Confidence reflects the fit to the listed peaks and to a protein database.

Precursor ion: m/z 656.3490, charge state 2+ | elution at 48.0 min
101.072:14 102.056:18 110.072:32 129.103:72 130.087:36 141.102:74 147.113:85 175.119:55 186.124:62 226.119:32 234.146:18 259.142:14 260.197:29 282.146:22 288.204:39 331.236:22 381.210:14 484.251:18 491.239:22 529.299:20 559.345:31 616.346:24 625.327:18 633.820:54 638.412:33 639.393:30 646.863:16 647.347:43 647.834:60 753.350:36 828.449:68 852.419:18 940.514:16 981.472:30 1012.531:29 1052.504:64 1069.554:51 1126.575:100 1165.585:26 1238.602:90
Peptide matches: {"(+57.02)-KGGPSPGDVEAIK": "90%"}
PTMs: carbamidomethylation on the N-terminus | Chemical formula: C56H94N16O20 | Calculated mass: 1310.6830 Da | Precursor mass error: +0.3 ppm | Intensity explained: 63% | Protein: U2 small nuclear ribonucleoprotein A' (SNRPA1, P09661) | Order not shown by the fragments: P4-S5, P6-D8
Ion assignments: 147.113 = y1+; 260.197 = y2+; 331.236 = y3+; 559.345 = y5+; 828.449 = y8+; 1012.531 = y10+; 1069.554 = y11+; 1126.575 = y12+; 186.124 = b1+; 484.251 = b5+; 753.350 = b8+; 852.419 = b9+; 981.472 = b10+; 491.239 = b10++; 1052.504 = b11+; 1165.585 = b12+; 129.103 = y1-H2O+; 130.087 = y1-NH3+; 226.119 = b2-NH3+; 647.347 = p-H2O++; 647.834 = p-NH3++; 282.146 = internal-PSP; 102.056 = E immonium

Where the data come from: Source species: Homo sapiens. Sample details: material: anti-Flag immunoprecipitate from whole-cell lysate; extract: Flag affinity pull-down, SDS-PAGE gel bands. Peptides were generated by digestion with trypsin. The instrument was Q Exactive HF, and the fragmentation method was HCD.